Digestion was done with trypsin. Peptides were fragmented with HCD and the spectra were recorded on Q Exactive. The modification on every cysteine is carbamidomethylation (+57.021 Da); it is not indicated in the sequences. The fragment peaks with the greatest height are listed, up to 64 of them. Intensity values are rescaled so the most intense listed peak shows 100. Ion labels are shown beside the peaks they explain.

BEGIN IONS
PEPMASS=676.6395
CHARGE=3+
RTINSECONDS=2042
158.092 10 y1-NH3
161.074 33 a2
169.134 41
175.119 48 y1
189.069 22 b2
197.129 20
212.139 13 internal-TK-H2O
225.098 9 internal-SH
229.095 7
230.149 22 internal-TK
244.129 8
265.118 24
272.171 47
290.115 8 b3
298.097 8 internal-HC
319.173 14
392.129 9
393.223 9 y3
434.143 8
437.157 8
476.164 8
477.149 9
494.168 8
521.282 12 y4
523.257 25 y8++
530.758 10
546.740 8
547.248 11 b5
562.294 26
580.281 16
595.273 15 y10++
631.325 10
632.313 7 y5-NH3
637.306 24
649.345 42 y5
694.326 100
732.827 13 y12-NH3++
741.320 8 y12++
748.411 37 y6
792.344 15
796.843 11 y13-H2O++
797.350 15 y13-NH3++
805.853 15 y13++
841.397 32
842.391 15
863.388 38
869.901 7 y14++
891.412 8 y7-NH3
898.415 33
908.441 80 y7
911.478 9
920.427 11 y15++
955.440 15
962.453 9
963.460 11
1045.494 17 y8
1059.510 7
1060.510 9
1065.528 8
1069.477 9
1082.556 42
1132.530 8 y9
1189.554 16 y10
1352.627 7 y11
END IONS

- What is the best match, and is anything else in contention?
  GMTKEEYGSHCVQQFAR
Probability: 99%

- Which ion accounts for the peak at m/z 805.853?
  m/z 805.853 is due to y13++, that is, the last 13 residues (EEYGSHCVQQFAR), charge 2+.

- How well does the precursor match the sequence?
  Taking 676.6403 as the calculated m/z, the error equals -1.1 ppm.

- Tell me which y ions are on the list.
  y1, y3, y4, y5, y6, y7, y8, y9, y10, y11, y12, y13, y14 and y15.